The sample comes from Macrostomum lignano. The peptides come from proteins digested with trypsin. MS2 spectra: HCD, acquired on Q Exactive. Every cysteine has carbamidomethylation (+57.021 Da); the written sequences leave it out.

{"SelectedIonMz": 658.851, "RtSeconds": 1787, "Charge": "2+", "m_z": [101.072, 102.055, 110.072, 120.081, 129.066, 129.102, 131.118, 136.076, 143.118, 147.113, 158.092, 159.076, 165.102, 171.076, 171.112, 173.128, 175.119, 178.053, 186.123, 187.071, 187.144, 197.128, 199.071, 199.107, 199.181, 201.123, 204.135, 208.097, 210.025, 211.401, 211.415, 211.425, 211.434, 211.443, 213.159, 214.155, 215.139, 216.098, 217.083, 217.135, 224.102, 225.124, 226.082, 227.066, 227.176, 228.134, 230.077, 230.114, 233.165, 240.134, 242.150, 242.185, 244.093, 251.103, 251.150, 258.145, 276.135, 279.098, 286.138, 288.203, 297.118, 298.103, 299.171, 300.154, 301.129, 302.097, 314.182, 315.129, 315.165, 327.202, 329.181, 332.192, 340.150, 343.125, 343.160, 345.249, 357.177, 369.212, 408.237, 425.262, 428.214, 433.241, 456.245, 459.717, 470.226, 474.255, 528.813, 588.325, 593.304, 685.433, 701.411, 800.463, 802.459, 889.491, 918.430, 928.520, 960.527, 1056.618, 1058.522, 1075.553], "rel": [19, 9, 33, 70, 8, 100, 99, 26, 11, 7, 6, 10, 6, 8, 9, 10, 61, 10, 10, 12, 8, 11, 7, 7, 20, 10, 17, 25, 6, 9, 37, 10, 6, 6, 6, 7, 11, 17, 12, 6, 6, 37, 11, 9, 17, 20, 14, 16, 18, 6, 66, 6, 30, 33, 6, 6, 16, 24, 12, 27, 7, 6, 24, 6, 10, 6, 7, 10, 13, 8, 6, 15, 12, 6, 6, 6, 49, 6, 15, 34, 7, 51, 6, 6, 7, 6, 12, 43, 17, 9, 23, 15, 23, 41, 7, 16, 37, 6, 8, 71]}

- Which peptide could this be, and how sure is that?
  LQDASTLYHIR - 0.99

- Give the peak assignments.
  y1: 175.12
y2: 288.20
y3: 425.26
y4: 588.33
y5: 701.41
y6: 802.46
y7: 889.49
y8: 960.53
y9: 1075.55
b2: 242.15
b3: 357.18
b4: 428.21
y1-NH3: 158.09
y3-NH3: 408.24
y9-NH3: 1058.52
y10-H2O 2+: 593.30
b2-NH3: 225.12
b3-NH3: 340.15
a2: 214.16
a3: 329.18
int. QDA: 315.13
imm(Q): 101.07
imm(H): 110.07
imm(Y): 136.08